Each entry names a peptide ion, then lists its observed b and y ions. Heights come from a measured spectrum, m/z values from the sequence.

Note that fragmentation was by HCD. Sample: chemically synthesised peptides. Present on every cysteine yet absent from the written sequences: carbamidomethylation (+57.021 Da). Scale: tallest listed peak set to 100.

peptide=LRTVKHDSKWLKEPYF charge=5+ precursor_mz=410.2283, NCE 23
<pre>
166.086; 100.0 y1
355.877; 9.1 b9+++
417.903; 9.1 b10+++
425.748; 27.3 b7++
455.598; 9.1 b11+++
498.296; 13.6 b12+++
533.312; 9.1 b9++
541.311; 18.2 b13+++
573.662; 40.9 b14+++
598.404; 9.1 b5
</pre>

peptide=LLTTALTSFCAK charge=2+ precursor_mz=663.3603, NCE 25
<pre>
147.113; 6.0 y1
218.150; 5.0 y2
227.175; 76.0 b2
328.223; 25.0 b3
378.181; 10.0 y3
429.271; 4.0 b4
499.752; 2.0 y9++
500.308; 25.0 b5
525.249; 16.0 y4
550.276; 19.0 y10++
606.818; 3.0 y11++
612.281; 36.0 y5
613.392; 9.0 b6
713.329; 87.0 y6
714.440; 3.0 b7
826.413; 89.0 y7
897.450; 55.0 y8
998.498; 47.0 y9
1099.545; 100.0 y10
1212.629; 5.0 y11
</pre>

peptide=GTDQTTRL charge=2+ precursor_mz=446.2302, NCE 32
<pre>
159.076; 21.0 b2
288.203; 10.0 y2
389.251; 34.0 y3
490.298; 100.0 y4
618.357; 60.0 y5
733.384; 83.0 y6
</pre>

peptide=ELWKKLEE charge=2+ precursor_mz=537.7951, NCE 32
<pre>
148.060; 47.0 y1
243.134; 43.0 b2
277.103; 14.0 y2
416.732; 65.0 y6++
429.213; 11.0 b3
464.269; 27.0 b7++
473.274; 54.0 y7++
518.282; 63.0 y4
646.377; 91.0 y5
685.403; 40.0 b5
798.487; 18.0 b6
832.456; 100.0 y6
927.530; 11.0 b7
</pre>

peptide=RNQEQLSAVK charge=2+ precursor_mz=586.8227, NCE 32
<pre>
147.113; 60.0 y1
246.181; 26.0 y2
317.218; 13.0 y3
328.659; 11.0 b5++
385.201; 12.0 b6++
404.250; 12.0 y4
428.717; 17.0 b7++
528.253; 7.0 b4
656.311; 22.0 b5
769.395; 23.0 b6
856.427; 17.0 b7
927.464; 100.0 b8
1026.533; 54.0 b9
</pre>

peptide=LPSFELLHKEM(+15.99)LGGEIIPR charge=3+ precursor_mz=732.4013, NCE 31
<pre>
175.119; 6.4 y1
211.144; 45.1 b2
272.172; 45.1 y2
298.176; 19.3 b3
385.256; 16.1 y3
445.245; 6.4 b4
498.340; 29.0 y4
533.308; 9.7 b9++
574.287; 32.2 b5
627.382; 3.2 y5
629.845; 48.4 y11++
671.347; 25.8 b11++
684.404; 35.5 y6
687.371; 22.6 b6
698.374; 93.6 y12++
727.889; 12.9 b12++
741.425; 100.0 y7
754.916; 35.5 y13++
800.455; 9.7 b7
811.458; 41.9 y14++
849.432; 9.7 b15++
854.509; 35.5 y8
875.980; 38.7 y15++
905.974; 9.7 b16++
949.514; 41.9 y16++
962.516; 9.7 b17++
993.030; 90.3 y17++
1001.545; 19.3 y9
1041.556; 35.5 y18++
1130.587; 25.8 y10
1258.682; 9.7 y11
1395.741; 9.7 y12
</pre>

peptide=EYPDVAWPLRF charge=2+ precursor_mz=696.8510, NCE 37
<pre>
166.086; 3.0 y1
293.113; 6.0 b2
322.187; 7.0 y2
435.271; 3.0 y3
532.324; 100.0 y4
550.798; 2.0 y9++
718.404; 69.0 y5
789.441; 84.0 y6
888.509; 53.0 y7
1003.536; 40.0 y8
1100.589; 49.0 y9
</pre>

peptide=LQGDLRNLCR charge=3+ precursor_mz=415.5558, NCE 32
<pre>
175.119; 12.0 y1
242.150; 4.0 b2
335.150; 4.0 y2
359.693; 2.0 y5++
416.235; 100.0 y6++
448.234; 4.0 y3
473.748; 2.0 y7++
502.259; 35.0 y8++
562.277; 11.0 y4
566.288; 41.0 y9++
</pre>

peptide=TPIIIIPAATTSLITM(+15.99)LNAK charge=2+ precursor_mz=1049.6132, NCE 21
<pre>
312.192; 4.0 b3
332.193; 1.0 y3
425.276; 16.0 b4
445.277; 1.0 y4
538.360; 42.0 b5
592.312; 1.0 y5
651.444; 75.0 b6
693.360; 3.0 y6
724.395; 4.0 y14++
748.497; 2.0 b7
780.937; 2.0 y15++
806.444; 3.0 y7
819.534; 2.0 b8
890.571; 4.0 b9
919.528; 1.0 y8
950.563; 2.0 y18++
991.619; 1.0 b10
1006.560; 3.0 y9
1092.666; 1.0 b11
1107.608; 3.0 y10
1208.656; 5.0 y11
1279.693; 4.0 y12
1350.730; 2.0 y13
1405.866; 2.0 b14
1447.782; 100.0 y14
1560.867; 15.0 y15
1673.951; 7.0 y16
1787.035; 2.0 y17
</pre>

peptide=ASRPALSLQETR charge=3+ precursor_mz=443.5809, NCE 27
<pre>
158.092; 1.0 b3++
175.119; 7.0 y1
267.138; 5.0 y4++
276.167; 25.0 y2
298.679; 4.0 b6++
315.178; 7.0 b3
323.680; 7.0 y5++
342.195; 14.0 b7++
398.737; 4.0 b8++
405.209; 41.0 y3
483.267; 29.0 b5
533.268; 100.0 y4
585.833; 2.0 y10++
596.352; 34.0 b6
629.349; 7.0 y11++
646.352; 22.0 y5
683.383; 56.0 b7
733.384; 20.0 y6
796.468; 12.0 b8
</pre>

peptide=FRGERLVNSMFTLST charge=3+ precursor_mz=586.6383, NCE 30
<pre>
104.052; 1.0 M immonium
120.066; 20.0 y1
207.098; 21.0 y2
530.288; 7.0 b9++
595.809; 22.0 b10++
669.343; 30.0 b11++
719.867; 100.0 b12++
776.409; 81.0 b13++
805.920; 9.0 y14++
819.925; 25.0 b14++
</pre>

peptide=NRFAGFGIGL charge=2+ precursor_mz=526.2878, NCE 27
<pre>
132.102; 21.0 y1
189.123; 89.0 y2
271.151; 3.0 b2
302.207; 7.0 y3
359.229; 4.0 y4
375.688; 13.0 b7++
432.230; 5.0 b8++
460.741; 5.0 b9++
489.257; 9.0 b4
506.297; 1.0 y5
546.278; 6.0 b5
563.319; 2.0 y6
693.347; 23.0 b6
750.368; 99.0 b7
781.424; 2.0 y8
863.452; 100.0 b8
920.474; 29.0 b9
</pre>